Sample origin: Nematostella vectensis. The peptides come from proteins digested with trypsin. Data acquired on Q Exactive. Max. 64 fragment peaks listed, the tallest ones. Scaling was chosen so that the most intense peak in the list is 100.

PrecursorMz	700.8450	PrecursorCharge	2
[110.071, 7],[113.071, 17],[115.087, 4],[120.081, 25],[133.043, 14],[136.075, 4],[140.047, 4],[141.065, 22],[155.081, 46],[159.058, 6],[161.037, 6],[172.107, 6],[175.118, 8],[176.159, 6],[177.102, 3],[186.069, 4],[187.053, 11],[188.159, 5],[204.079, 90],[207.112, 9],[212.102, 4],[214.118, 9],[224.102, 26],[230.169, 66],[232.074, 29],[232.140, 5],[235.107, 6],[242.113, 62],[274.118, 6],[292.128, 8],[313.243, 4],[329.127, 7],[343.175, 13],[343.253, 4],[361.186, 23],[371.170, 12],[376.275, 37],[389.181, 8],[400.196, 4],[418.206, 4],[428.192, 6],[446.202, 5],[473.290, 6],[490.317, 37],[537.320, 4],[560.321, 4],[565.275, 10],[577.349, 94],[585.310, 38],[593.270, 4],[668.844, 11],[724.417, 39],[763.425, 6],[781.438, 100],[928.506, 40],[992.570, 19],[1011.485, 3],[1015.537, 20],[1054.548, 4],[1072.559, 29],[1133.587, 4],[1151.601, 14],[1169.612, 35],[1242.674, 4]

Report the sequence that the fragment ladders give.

A precursor at m/z 700.8450 with charge 2+ means a neutral mass of 1399.675 Da.

y ladder as read from the C-terminus, with water plus a proton (19.018) as the base:
y1 376.275: +357.257 = K(+229.16)
y2 490.317: +114.042 = N
y3 577.349: +87.032 = S
y4 724.417: +147.068 = F
y5 781.438: +57.021 = G
y6 928.506: +147.068 = F
y7 1015.537: +87.031 = S
y8 1072.559: +57.022 = G
y9 1169.612: +97.053 = P
The last y ion falls 231.07 short of MH+, which corresponds to a mass that would fit A + C(+57.02)

b-ion series, N-terminus onward, starting at 1.007 (a proton):
b2 232.074: +231.067 = a mass that would fit A + C(+57.02)
b3 329.127: +97.053 = P

These singly charged ions give only part of the sequence: (231.067 Da)PGSFGFSNK[TMT6plex].

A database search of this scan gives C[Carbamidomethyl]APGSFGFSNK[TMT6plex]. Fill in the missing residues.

- C[Carbamidomethyl]A: calculated 231.068, observed 231.067
Whole peptide: calculated 1399.676 Da, measured 1399.675.

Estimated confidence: 99%
Marked peaks: 120.081 (imm F), 133.043 (a1+), 155.081 (internal PG), 204.079 (a2+), 207.112 (internal SF-CO), 224.102 (internal PGS-H2O), 230.169 (whole tag), 232.074 (b2+), 235.107 (internal SF), 242.113 (internal PGS), 274.118 (internal GSF-H2O), 292.128 (internal GSF), 329.127 (b3+), 376.275 (y1+), 389.181 (internal PGSF), 446.202 (internal PGSFG), 473.290 (y2-NH3+), 490.317 (y2+), 560.321 (y3-NH3+), 577.349 (y3+), 585.310 (y9++), 593.270 (internal PGSFGF), 724.417 (y4+), 763.425 (y5-H2O+), 781.438 (y5+), 928.506 (y6+), 1015.537 (y7+), 1054.548 (y8-H2O+), 1072.559 (y8+), 1151.601 (y9-H2O+), 1169.612 (y9+)